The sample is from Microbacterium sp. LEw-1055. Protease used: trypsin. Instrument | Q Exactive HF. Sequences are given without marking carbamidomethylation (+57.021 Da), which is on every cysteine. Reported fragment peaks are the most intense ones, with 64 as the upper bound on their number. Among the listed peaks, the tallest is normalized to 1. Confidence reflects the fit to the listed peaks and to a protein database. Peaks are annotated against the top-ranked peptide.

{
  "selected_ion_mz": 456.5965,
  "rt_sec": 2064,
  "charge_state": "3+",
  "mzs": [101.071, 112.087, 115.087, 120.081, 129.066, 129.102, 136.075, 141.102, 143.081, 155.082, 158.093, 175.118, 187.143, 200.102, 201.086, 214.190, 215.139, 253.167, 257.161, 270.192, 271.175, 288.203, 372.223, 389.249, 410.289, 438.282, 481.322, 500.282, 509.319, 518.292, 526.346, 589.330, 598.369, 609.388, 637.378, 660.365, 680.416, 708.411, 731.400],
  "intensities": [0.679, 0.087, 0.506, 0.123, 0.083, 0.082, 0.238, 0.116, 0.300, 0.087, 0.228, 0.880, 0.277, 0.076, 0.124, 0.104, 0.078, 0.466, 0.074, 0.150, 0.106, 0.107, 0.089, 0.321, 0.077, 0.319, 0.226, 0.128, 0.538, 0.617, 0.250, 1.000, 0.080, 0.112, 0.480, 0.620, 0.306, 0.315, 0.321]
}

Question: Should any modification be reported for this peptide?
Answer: None.

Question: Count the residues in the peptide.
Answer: Peptide length = 13 residues.

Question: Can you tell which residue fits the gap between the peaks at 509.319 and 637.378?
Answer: Gap 128.059: glutamine (Q), residue mass 128.059.

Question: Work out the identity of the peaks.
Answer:
y1+	175.118
y2+	288.203
y3+	389.249
y4+	518.292
y5+	589.330
y6+	660.365
y7+	731.400
b2+	270.192
b4+	438.282
b5+	509.319
b6+	637.378
b7+	708.411
y1-NH3+	158.093
y2-NH3+	271.175
y3-NH3+	372.223
y4-H2O+	500.282
b2-NH3+	253.167
a4+	410.289
a5+	481.322
a7+	680.416
int(AA-CO)	115.087
int(AA)	143.081
int(TL-CO)	187.143
int(AQ)	200.102
int(AE)	201.086
int(TL)	215.139
imm(Q)	101.071
imm(R-NH3)	112.087

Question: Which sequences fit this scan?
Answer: LRPAAQAAAETLR [99%]

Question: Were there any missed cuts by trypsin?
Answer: It has none.

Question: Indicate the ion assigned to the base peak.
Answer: mz=589.330; ion=y5+; description=the last 5 residues (AETLR), charge 1+

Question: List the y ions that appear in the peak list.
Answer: y1, y2, y3, y4, y5, y6 and y7.